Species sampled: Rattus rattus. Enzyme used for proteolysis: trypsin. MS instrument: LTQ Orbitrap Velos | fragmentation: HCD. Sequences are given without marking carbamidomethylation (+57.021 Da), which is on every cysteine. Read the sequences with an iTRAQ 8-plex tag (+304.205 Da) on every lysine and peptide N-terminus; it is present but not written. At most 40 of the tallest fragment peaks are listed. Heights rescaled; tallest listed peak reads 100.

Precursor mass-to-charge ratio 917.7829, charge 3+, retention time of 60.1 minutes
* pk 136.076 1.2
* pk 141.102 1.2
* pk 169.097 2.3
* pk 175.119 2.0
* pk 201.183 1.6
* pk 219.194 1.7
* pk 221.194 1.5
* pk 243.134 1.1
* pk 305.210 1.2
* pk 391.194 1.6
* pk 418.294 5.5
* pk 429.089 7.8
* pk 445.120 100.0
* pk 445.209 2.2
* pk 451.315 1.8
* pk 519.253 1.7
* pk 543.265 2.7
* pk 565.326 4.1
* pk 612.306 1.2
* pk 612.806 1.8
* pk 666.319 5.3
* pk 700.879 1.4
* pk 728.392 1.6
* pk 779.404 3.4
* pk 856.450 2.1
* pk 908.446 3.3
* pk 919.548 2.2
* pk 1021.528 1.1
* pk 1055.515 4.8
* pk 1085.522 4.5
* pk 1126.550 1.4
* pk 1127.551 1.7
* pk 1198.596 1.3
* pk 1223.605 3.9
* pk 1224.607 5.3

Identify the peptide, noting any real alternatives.
LM(ox)YQNDLESNPAFEIFQSER
Confidence: 0.90

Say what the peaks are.
| m/z | ion |
|---|---|
| 136.076 | immonium Y |
| 175.119 | y1 |
| 305.210 | intact tag |
| 391.194 | y3 |
| 418.294 | b1 |
| 445.209 | internal PAFE |
| 519.253 | y4 |
| 565.326 | b2 |
| 612.306 | y10^2 |
| 612.806 | y10^2 13C |
| 666.319 | y5 |
| 728.392 | b3 |
| 779.404 | y6 |
| 856.450 | b4 |
| 908.446 | y7 |
| 1021.528 | b6-64 |
| 1055.515 | y8 |
| 1085.522 | b6 |
| 1126.550 | y9 |
| 1127.551 | y9 13C |
| 1198.596 | b7 |
| 1223.605 | y10 |
| 1224.607 | y10 13C |

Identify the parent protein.
Schlafen family member 13 (Slfn13, Q5U311, Rattus norvegicus), residues 175 to 194; it is shared, with other genes numbering 1.